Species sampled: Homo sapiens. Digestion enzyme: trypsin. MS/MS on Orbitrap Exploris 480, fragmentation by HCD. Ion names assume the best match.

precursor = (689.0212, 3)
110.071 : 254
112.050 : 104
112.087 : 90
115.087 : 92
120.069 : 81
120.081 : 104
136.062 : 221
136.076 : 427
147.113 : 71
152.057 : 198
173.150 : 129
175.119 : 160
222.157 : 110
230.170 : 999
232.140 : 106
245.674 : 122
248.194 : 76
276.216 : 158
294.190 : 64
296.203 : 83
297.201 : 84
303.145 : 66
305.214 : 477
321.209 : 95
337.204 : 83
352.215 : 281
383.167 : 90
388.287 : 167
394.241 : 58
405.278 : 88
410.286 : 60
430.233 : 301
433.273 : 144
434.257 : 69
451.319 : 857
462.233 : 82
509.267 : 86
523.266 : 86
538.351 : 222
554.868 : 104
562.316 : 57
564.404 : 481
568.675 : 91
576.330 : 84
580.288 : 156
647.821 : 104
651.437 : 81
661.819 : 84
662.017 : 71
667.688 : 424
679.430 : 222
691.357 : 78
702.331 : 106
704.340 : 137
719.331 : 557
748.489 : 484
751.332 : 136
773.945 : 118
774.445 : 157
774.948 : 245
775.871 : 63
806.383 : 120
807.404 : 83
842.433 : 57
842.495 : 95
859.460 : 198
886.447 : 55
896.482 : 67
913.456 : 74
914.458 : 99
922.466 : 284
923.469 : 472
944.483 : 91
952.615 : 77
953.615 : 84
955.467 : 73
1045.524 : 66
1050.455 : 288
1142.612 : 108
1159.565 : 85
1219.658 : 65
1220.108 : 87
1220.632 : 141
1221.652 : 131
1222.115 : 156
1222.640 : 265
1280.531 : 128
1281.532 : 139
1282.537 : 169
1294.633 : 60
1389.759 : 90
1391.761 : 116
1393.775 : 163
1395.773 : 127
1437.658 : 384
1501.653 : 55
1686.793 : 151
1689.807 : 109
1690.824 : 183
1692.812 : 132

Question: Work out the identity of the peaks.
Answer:
451.319 → y1
564.404 → y2
679.430 → y3
842.495 → y4
1142.612 → y7
807.404 → y11²⁺
462.233 → b5²⁺
1501.653 → b10
751.332 → b10²⁺
859.460 → b5-CH4SO
1045.524 → b7-CH4SO
1159.565 → b8-CH4SO
1437.658 → b10-CH4SO
667.688 → parent-CH4SO³⁺
112.087 → immonium R-NH3
136.076 → immonium Y
305.214 → cleaved tag

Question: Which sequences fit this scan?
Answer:
#1 [+304.2071]-M[+15.9949]RAEDGENYDIK[+304.2071], probability 99%